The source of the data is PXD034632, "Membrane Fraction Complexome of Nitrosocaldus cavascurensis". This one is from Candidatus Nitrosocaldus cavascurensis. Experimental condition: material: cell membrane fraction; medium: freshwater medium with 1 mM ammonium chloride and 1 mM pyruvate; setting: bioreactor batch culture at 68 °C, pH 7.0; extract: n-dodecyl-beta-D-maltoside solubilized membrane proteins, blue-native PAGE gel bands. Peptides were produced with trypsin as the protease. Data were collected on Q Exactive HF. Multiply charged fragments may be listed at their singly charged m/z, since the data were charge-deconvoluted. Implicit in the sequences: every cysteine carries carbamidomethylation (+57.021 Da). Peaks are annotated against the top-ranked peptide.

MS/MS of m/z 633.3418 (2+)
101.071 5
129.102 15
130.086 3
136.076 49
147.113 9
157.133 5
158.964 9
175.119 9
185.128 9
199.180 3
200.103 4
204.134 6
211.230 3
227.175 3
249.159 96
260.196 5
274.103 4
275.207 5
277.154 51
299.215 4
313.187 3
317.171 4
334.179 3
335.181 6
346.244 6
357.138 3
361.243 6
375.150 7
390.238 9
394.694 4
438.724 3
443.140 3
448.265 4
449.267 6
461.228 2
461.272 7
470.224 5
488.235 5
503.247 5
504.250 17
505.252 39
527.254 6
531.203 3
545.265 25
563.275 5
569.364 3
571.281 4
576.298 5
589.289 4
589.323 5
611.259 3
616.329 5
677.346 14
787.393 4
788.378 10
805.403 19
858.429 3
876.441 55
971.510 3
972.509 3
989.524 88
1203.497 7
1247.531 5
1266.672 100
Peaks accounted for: 249.159 is a2; 989.524 is y9; 876.441 is y8; 277.154 is b2; 136.076 is immonium Y; 805.403 is b7; 129.102 is y1-H2O; 677.346 is y6; 788.378 is b7-NH3; 185.128 is internal LA; 390.238 is b3; 147.113 is y1; 461.272 is b4; 346.244 is y3; 101.071 is immonium Q; 157.133 is internal LA-CO; 576.298 is y5; 275.207 is y2; 787.393 is b7-H2O; 394.694 is y7-NH3²⁺; 200.103 is internal AQ; 227.175 is internal IL; 130.086 is y1-NH3; 199.180 is internal IL-CO; 438.724 is y8²⁺; 313.187 is internal LAQ; 858.429 is y8-H2O; 971.510 is y9-H2O
Leading candidate: YILAQTDDAKK
ID confidence: confident
Formula: C56H92N14O19 | Backbone bonds with an ion: 9 of 10 | Protein match: Uncharacterized protein (NCAV_1799, A0A2K5ATJ1) | Species: Candidatus Nitrosocaldus